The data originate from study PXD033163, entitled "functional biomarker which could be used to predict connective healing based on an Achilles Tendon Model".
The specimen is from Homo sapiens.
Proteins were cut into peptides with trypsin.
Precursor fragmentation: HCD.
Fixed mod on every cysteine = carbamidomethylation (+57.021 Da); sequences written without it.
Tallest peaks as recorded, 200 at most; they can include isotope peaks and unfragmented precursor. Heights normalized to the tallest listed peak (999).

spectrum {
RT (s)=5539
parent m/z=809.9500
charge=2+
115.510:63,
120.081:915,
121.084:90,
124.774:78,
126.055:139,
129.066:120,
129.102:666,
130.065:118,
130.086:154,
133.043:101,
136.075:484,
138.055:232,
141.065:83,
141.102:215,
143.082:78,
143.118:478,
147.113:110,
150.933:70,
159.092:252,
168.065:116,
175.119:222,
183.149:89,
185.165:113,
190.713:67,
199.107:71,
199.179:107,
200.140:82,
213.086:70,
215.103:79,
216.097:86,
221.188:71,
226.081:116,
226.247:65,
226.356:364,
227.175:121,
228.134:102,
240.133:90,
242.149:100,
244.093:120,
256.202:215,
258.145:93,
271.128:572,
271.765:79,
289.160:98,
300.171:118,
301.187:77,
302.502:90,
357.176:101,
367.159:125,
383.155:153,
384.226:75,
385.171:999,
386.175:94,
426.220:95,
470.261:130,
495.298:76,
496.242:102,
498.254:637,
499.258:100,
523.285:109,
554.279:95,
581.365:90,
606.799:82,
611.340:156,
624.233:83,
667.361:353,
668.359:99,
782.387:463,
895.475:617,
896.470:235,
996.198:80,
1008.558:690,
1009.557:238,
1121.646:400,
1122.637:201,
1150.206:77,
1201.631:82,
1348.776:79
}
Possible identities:
1. (+27.99)-LENLLLLDLQHNR 0.85
2. something unlisted 0.15
Modified residues: formylation on the N-terminus
Molecular formula: C71H119N21O22
Calculated monoisotopic mass: 1617.8839 Da
Precursor error: +1.0 ppm
Bonds covered: 11 of 12
From protein: Prolargin (PRELP, P51888)
Observed mass: 1617.885 Da
Peaks accounted for: 175.12 -> y1, 289.16 -> y2, 426.22 -> y3, 554.28 -> y4, 667.36 -> y5, 782.39 -> y6, 895.48 -> y7, 1008.56 -> y8, 1121.65 -> y9, 1348.78 -> y11, 271.13 -> b2, 385.17 -> b3, 498.25 -> b4, 611.34 -> b5, 367.16 -> b3-H2O, 357.18 -> a3, 470.26 -> a4, 199.18 -> int(LL-CO), 200.14 -> int(NL-CO), 216.10 -> int(EN-CO), 226.08 -> int(EN-H2O), 227.18 -> int(LL), 228.13 -> int(NL), 242.15 -> int(LQ), 244.09 -> int(EN), 386.18 -> b3 M+1, 499.26 -> b4 M+1, 668.36 -> y5 M+1, 896.47 -> y7 M+1, 1009.56 -> y8 M+1